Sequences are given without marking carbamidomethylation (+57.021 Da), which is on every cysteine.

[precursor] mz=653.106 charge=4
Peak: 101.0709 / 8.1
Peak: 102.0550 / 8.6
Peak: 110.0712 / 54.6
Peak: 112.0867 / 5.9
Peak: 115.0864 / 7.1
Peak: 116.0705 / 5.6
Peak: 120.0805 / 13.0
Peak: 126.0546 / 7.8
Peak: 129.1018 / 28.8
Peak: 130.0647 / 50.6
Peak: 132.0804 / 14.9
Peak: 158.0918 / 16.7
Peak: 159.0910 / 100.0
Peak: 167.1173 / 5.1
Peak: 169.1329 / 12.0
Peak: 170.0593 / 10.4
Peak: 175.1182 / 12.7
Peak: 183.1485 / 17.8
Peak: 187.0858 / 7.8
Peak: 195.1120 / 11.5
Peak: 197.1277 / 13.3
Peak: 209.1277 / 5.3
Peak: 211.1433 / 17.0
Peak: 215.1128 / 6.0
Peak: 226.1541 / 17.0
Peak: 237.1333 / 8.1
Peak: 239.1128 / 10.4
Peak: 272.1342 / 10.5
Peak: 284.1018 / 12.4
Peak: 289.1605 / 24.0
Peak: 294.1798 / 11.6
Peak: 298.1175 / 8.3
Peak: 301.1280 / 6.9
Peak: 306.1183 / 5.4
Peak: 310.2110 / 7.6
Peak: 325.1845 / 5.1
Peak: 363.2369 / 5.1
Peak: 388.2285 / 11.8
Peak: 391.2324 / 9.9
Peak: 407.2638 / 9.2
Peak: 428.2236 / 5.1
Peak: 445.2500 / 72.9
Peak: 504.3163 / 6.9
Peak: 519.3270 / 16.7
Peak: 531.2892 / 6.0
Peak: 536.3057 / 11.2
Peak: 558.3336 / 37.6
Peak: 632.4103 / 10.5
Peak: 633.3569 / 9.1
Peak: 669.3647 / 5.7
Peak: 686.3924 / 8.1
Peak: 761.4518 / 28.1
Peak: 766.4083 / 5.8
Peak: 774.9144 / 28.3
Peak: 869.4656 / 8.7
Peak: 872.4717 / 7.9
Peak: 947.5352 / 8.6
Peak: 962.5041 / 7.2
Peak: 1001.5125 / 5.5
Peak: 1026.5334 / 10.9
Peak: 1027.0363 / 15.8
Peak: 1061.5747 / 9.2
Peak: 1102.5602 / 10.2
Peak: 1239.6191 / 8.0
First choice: KPPPVLEWNPLVHTEWQLGVGGR, 0.99
PTMs: none
Chemical formula: C122H185N33O31
Monoisotopic mass: 2608.3914 Da
Backbone bonds with an ion: 16 of 22
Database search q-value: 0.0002
Protein: Bm7008 (Bma-kdp-1, A0A0H5SAN7)
Position in protein: 89-111
Taxon: Brugia malayi
Precursor neutral mass: 2608.395 Da
Order taken from the database: K1-P2, P3-V5, P10-V12
Matched peaks: 101.0709 = Q immonium | 102.0550 = E immonium | 110.0712 = H immonium | 112.0867 = R-NH3 immonium | 158.0918 = y1-NH3 | 159.0910 = W immonium | 167.1173 = internal PP-CO | 169.1329 = internal PV-CO | 175.1182 = y1 | 183.1485 = internal PL-CO | 195.1120 = internal PP | 197.1277 = internal PV | 209.1277 = b2-NH3 | 211.1433 = internal PL | 215.1128 = y2-NH3 | 226.1541 = b2 | 237.1333 = internal VH | 239.1128 = internal HT | 272.1342 = y3-NH3 | 289.1605 = y3 | 294.1798 = internal PPV | 301.1280 = internal WN | 310.2110 = internal PVL | 325.1845 = internal NPL | 388.2285 = y4 | 391.2324 = internal PPPV | 407.2638 = internal PPVL | 428.2236 = y5-NH3 | 445.2500 = y5 | 504.3163 = internal PPPVL | 519.3270 = b5 | 531.2892 = b9 2+ | 536.3057 = internal PPVLE | 558.3336 = y6 | 632.4103 = b6 | 633.3569 = internal PPPVLE | 669.3647 = y7-NH3 | 686.3924 = y7 | 761.4518 = b7 | 766.4083 = y14-NH3 2+ | 774.9144 = y14 2+ | 869.4656 = b15 2+ | 872.4717 = y8 | 947.5352 = b8 | 962.5041 = b16 2+ | 1001.5125 = y9 | 1026.5334 = b17 2+ | 1027.0363 = b17 2+ iso1 | 1061.5747 = b9 | 1102.5602 = y10 | 1239.6191 = y11

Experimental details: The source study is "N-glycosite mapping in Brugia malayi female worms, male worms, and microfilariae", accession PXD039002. The sample originates from Brugia malayi. The sample: material: microfilariae; time: microfilariae; treatment: PNGase F deglycosylation in 18O water; extract: total tryptic peptides (no enrichment). The digesting enzyme was trypsin. Precursors were fragmented using HCD; instrument: Q Exactive.